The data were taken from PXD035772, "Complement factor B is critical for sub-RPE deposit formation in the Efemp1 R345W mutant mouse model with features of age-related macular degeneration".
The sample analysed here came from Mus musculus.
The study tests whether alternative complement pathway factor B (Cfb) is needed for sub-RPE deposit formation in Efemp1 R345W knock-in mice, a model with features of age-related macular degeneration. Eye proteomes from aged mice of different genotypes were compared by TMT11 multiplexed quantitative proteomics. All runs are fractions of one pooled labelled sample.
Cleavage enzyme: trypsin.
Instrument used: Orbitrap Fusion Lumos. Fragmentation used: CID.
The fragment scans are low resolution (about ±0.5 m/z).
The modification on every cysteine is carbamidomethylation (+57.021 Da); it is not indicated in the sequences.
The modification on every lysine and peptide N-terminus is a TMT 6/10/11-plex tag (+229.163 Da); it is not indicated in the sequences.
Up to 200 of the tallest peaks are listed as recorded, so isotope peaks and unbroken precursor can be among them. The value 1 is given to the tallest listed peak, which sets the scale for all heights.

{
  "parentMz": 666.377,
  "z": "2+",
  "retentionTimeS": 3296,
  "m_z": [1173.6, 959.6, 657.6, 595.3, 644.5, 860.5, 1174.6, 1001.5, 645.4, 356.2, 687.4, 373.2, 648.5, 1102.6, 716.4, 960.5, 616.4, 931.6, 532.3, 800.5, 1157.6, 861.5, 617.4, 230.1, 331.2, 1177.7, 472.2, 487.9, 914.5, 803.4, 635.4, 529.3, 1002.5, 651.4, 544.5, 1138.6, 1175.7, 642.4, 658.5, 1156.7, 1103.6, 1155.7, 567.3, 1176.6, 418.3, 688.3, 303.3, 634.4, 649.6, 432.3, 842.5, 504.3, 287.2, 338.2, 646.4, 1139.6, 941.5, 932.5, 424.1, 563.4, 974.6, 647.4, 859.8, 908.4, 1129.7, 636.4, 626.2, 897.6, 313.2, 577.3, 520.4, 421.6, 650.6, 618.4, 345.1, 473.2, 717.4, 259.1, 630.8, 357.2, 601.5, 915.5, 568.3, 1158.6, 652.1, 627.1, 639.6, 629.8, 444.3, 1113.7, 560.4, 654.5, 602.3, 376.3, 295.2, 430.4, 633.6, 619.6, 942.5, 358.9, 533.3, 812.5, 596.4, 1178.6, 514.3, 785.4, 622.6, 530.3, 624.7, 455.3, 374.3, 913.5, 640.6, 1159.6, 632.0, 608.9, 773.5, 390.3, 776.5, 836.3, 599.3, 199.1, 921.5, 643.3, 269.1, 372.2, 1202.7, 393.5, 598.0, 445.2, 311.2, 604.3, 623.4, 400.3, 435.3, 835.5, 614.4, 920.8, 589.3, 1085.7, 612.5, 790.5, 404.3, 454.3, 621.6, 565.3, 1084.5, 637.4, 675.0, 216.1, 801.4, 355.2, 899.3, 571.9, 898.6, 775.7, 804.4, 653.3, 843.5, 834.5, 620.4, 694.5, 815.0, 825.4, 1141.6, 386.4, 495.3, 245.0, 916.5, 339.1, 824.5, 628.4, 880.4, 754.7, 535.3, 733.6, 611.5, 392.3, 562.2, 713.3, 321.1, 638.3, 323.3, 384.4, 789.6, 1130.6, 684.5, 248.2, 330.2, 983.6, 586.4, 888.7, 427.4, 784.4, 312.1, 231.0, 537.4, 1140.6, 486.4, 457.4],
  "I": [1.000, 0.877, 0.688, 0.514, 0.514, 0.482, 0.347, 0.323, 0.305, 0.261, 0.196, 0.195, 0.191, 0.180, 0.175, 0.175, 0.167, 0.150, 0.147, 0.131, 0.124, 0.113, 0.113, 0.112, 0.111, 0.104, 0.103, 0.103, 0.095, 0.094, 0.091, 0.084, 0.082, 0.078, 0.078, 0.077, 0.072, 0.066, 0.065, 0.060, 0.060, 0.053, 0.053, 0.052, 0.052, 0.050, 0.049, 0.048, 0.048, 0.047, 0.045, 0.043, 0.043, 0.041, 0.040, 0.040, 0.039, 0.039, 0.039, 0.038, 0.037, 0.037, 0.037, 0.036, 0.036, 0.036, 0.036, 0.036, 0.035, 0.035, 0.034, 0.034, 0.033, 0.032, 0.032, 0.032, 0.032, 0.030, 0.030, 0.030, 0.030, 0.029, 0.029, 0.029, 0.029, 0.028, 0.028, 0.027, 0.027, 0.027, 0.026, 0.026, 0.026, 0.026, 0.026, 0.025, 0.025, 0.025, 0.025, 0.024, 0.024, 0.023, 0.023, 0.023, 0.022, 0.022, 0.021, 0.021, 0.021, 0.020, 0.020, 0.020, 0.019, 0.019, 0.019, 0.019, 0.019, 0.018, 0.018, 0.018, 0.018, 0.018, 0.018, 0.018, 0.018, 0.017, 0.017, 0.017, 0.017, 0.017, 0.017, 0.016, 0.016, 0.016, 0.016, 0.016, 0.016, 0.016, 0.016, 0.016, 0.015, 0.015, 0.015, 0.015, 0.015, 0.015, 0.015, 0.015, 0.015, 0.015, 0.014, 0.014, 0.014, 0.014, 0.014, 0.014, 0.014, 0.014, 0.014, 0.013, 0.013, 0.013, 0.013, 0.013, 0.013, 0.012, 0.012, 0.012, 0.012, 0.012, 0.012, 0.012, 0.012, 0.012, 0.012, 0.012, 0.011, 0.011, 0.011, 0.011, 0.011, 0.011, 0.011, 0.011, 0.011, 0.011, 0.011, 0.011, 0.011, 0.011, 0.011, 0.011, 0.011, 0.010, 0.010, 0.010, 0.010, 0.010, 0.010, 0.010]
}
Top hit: TSNLASGVPTR
How sure: 99%
Mods: only the fixed ones; Calculated monoisotopic mass: 1330.7408 Da; Bonds covered: 9 of 10; Stretches of unproven order: P9-T10
What each peak is:
373.2  y3
472.2  y4
529.3  y5
616.4  y6
687.4  y7
800.5  y8
914.5  y9
1001.5  y10
331.2  b1
418.3  b2
532.3  b3
716.4  b5
803.4  b6
860.5  b7
959.6  b8
1157.6  b10
259.1  y2-NH3
356.2  y3-NH3
455.3  y4-NH3
514.3  b3-H2O
785.4  b6-H2O
842.5  b7-H2O
941.5  b8-H2O
303.3  a1
504.3  a3
931.6  a8
1129.7  a10
657.6  parent-H2O^2
357.2  y3-NH3 iso1
374.3  y3 iso1
473.2  y4 iso1
530.3  y5 iso1
533.3  b3 iso1
688.3  y7 iso1
717.4  b5 iso1
801.4  y8 iso1
804.4  b6 iso1
843.5  b7-H2O iso1
861.5  b7 iso1
915.5  y9 iso1
960.5  b8 iso1
1002.5  y10 iso1
1158.6  b10 iso1